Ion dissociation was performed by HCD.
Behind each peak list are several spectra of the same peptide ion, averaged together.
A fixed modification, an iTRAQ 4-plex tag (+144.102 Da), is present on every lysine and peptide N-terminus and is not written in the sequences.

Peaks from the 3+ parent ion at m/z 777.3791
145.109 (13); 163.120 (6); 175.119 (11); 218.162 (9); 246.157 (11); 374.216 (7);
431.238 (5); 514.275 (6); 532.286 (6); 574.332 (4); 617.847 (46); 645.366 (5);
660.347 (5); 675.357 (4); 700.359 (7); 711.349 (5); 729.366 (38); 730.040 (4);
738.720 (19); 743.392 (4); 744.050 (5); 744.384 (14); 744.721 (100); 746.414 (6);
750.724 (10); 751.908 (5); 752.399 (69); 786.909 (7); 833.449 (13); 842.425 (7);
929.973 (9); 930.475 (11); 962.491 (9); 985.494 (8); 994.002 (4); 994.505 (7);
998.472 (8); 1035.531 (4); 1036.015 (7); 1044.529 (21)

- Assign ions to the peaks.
  y1 +R (175.119); y5 (574.332); y6 +A (645.366); y7 +T (746.414); y8 +S (833.449); y9 +E (962.491); y10^2+ +K (617.847); y11^2+ +D (675.357); y13^2+ +PG (752.399); b1 +T (246.157); b2 +Q (374.216); b3 +G (431.238); b4 +T (532.286); b5 +Q (660.347); y13-H2O^2+ (743.392); y14-H3PO4^2+ (786.909); y17-H3PO4^2+ (929.973); y18-H3PO4^2+ (994.002); b4-H2O (514.275); b6-H3PO4 (729.366); b9-H3PO4 (998.472); b11-H3PO4^2+ (700.359); a1 (218.162); p-H3PO4^3+ (744.721); intact tag (145.109); y17-H3PO4^2+ iso1 (930.475); y18-H3PO4^2+ iso1 (994.505)

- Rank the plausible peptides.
  TQGTQS[+79.9663]PGDKESTASAQLR (prob. 0.99)

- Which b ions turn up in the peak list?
  b1, b2, b3, b4 and b5.

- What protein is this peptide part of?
  Pyrin (Mefv, Q9JJ26), residues 183 to 201.

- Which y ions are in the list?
  y1, y5, y6, y7, y8, y9, y10, y11 and y13.